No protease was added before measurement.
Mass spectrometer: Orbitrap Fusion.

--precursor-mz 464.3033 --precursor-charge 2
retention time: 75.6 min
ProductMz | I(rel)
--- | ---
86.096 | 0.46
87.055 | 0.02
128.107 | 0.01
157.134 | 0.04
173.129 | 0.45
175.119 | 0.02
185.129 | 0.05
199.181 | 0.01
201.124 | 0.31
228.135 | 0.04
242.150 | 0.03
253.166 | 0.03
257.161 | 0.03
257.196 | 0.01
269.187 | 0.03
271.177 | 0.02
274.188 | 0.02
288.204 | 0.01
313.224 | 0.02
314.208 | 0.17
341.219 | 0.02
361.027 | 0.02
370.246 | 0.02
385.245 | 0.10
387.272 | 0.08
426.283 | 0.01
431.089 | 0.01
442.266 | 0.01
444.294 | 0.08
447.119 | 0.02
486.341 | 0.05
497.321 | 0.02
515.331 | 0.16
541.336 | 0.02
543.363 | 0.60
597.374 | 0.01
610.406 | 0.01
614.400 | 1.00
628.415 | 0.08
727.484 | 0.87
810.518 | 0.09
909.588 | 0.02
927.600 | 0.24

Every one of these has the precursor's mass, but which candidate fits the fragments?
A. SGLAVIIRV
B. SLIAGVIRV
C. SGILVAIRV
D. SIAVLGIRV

B = SLIAGVIRV. Count of matched b and y ions: 4 for A, 12 for B, 4 for C and 7 for D.

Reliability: confident
What each peak is:
m/z 86.096: imm L/I
m/z 157.134: int(IA-CO)
m/z 173.129: a2
m/z 185.129: int(IA)
m/z 201.124: b2
m/z 228.135: int(AGV)
m/z 242.150: int(IAG)
m/z 257.161: y2-NH3
m/z 274.188: y2
m/z 314.208: b3
m/z 341.219: int(IAGV)
m/z 370.246: y3-NH3
m/z 385.245: b4
m/z 387.272: y3
m/z 426.283: int(GVIR)
m/z 442.266: b5
m/z 486.341: y4
m/z 541.336: b6
m/z 543.363: y5
m/z 597.374: y6-NH3
m/z 614.400: y6
m/z 727.484: y7
m/z 810.518: b8
m/z 927.600: precursor